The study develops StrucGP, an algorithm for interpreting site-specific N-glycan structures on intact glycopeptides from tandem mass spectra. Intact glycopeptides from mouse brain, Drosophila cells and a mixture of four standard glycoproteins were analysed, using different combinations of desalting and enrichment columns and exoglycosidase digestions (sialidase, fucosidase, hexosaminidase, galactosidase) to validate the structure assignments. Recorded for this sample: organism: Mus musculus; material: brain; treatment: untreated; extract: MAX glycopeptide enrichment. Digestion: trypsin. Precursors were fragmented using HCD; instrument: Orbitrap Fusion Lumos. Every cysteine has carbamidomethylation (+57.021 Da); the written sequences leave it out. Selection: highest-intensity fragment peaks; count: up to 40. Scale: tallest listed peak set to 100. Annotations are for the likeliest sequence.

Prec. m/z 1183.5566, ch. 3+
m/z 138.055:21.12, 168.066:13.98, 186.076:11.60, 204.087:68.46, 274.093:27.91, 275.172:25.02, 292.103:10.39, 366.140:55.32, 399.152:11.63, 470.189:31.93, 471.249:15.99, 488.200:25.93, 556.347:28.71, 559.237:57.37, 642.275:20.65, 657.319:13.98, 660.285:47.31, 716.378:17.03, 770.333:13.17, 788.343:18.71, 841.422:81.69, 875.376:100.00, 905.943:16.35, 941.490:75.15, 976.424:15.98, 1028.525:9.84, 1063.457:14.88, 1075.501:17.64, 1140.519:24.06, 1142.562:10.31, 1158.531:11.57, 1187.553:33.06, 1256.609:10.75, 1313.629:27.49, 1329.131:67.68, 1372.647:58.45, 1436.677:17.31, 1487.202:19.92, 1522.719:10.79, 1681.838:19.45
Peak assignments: no ion series assigned
Hits: unidentified